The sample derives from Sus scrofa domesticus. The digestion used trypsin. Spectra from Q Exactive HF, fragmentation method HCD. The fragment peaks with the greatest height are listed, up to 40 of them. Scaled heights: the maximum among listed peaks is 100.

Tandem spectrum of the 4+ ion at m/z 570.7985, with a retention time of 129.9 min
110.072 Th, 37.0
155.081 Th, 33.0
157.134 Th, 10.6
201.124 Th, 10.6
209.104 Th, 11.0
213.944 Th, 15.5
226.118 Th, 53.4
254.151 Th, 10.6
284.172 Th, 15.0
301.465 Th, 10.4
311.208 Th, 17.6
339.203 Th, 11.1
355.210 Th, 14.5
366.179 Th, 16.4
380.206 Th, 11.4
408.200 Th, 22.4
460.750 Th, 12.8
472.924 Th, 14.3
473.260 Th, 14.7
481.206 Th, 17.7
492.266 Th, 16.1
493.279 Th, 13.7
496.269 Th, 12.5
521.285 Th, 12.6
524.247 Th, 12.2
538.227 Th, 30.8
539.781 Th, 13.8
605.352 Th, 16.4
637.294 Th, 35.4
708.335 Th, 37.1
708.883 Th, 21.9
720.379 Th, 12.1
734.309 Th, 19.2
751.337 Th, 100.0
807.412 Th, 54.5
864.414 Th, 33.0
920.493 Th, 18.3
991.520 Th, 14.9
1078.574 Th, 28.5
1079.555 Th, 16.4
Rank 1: [+43.0058]-AVGHLDDLPGALSALSDLHAHK
Posterior probability: 85%
Mods: carbamylation on the N-terminus
Calculated monoisotopic mass: 2279.1658 Da
Explained intensity: 74%
Bond coverage: 13 of 21
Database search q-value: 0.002
Observed mass: 2279.165 Da
Order not shown by the fragments: A1-H4, P9-L12, H21-K22
Interpreted peaks:
y2	284.17
y3	355.21
y4	492.27
y5	605.35
y6	720.38
y7	807.41
y8	920.49
y8++	460.75
y9	991.52
y9++	496.27
y10	1078.57
y10++	539.78
y14++	708.88
y14+++	472.92
b4	408.20
b5	521.29
b7	751.34
b8	864.41
a4	380.21
int PG	155.08
int LS	201.12
int HA	209.10
int PGA	226.12
int LPGA	339.20
int HLD	366.18
int HLDD	481.21
imm H	110.07
y14+++ 13C	473.26